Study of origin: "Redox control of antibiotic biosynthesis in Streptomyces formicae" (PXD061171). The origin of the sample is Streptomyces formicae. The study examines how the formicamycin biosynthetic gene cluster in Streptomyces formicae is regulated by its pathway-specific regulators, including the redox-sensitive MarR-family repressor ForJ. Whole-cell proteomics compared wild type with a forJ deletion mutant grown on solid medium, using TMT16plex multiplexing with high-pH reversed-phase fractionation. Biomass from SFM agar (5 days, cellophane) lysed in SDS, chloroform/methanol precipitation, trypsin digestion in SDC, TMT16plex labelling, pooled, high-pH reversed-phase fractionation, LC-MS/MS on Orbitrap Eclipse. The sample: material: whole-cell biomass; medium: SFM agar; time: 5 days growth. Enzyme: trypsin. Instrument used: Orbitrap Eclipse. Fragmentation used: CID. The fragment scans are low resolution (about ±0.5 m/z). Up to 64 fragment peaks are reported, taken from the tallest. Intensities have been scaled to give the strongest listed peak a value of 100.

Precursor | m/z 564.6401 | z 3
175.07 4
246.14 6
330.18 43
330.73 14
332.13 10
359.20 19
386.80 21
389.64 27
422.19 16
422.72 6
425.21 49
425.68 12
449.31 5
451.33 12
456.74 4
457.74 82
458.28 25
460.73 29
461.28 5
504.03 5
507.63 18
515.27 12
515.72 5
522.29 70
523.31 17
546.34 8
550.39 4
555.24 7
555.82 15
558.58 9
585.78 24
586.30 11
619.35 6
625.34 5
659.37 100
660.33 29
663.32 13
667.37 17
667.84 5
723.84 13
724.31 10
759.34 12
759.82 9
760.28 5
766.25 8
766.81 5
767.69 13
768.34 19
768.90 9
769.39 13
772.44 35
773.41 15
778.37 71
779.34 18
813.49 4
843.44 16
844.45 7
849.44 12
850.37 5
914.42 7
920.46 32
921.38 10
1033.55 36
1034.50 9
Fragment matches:
175.07	y1 +R
246.14	y2 +A
359.20	y3 +L
522.29	y4 +Y
659.37	y5 +H
330.18	y5^2
772.44	y6 +L
386.80	y6^2
843.44	y7 +A
422.19	y7^2
914.42	y8 +A
457.74	y8^2
515.27	y9^2 +D
449.31	b2 +[TMTpro]-GS
663.32	b4 +DV
778.37	b5 +D
849.44	b6 +A
425.21	b6^2
920.46	b7 +A
460.73	b7^2
1033.55	b8 +L
585.78	b9^2 +H
667.37	b10^2 +Y
723.84	b11^2 +L
759.34	b12^2 +A
555.82	y10-H2O^2
546.34	b3-H2O
558.58	parent-H2O^3
523.31	y4 isotope
660.33	y5 isotope
773.41	y6 isotope
779.34	b5 isotope
844.45	y7 isotope
850.37	b6 isotope
921.38	b7 isotope
1034.50	b8 isotope
Matches:
- [TMTpro]-GSDVDAALHYLAR - 99%
Chemical formula: C68[13C]7H119N19[15N]2O23
Monoisotopic mass: 1690.8963 Da
Explained intensity: 76%
Bonds covered: 10 of 12
Measured neutral mass: 1690.898 Da
Residues whose order the peaks leave open: G1-S2, D3-V4